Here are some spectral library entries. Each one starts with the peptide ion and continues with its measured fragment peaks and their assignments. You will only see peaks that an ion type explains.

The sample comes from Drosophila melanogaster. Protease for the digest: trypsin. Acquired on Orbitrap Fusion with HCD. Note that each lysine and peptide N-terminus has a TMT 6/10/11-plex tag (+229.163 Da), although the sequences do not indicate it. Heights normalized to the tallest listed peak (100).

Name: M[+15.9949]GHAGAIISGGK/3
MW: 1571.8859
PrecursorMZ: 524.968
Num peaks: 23
230.170 14 intact tag
286.146 31 b3++
321.665 20 b4++
350.175 97 b5++
376.275 7 y1
385.694 88 b6++
433.297 13 y2
442.236 7 b7++
490.318 40 y3
507.287 6 b3-CH4SO
559.340 3 y4-H2O
571.286 9 b3
577.350 100 y4
578.325 2 b4-CH4SO
635.346 5 b5-CH4SO
690.435 40 y5
699.345 4 b5
706.383 13 b6-CH4SO
742.387 4 a6
770.382 16 b6
803.519 5 y6
819.468 5 b7-CH4SO
883.466 4 b7
How sure: secure, 99%

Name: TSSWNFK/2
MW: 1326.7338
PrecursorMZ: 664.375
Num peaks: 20
230.170 100 intact tag
303.223 9 a1
331.217 16 b1
376.275 42 y1
390.254 5 a2
418.249 12 b2
477.287 7 a3
505.281 17 b3
523.344 19 y2
637.387 20 y3
655.368 7 p-H2O++
655.862 6 p-NH3++
691.360 11 b4
777.408 5 a5
805.404 23 b5
823.466 10 y4
910.498 10 y5
924.477 7 a6
952.471 10 b6
997.529 16 y6
How sure: secure, 99%

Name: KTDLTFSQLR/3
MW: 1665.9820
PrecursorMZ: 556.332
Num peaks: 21
120.081 9 immonium F
158.092 11 y1-NH3
175.119 40 y1
230.170 32 intact tag
271.176 9 y2-NH3
402.254 100 b3++
458.796 16 b4++
500.314 11 b5-H2O++
503.292 10 y4
509.320 32 b5++
550.330 11 p-H2O+++
582.854 23 b6++
617.364 17 b7-H2O++
626.370 24 b7++
650.361 13 y5
681.394 10 b8-H2O++
690.399 16 b8++
751.409 17 y6
864.492 51 y7
979.519 8 y8
1080.566 15 y9
How sure: secure, 99%

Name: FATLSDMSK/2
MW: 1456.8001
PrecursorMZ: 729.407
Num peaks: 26
120.081 3 immonium F
230.170 100 intact tag
349.243 21 a1
376.275 26 y1
377.238 39 b1
420.280 9 a2
448.275 29 b2
463.307 18 y2
521.328 5 a3
531.312 5 b3-H2O
549.323 31 b3
594.348 44 y3
634.412 5 a4
644.396 4 b4-H2O
662.407 16 b4
709.375 13 y4
720.402 8 p-H2O++
749.439 9 b5
796.407 28 y5
846.456 4 b6-H2O
864.466 43 b6
909.491 15 y6
995.506 9 b7
1010.539 18 y7
1081.575 20 y8
1082.533 3 b8
How sure: secure, 99%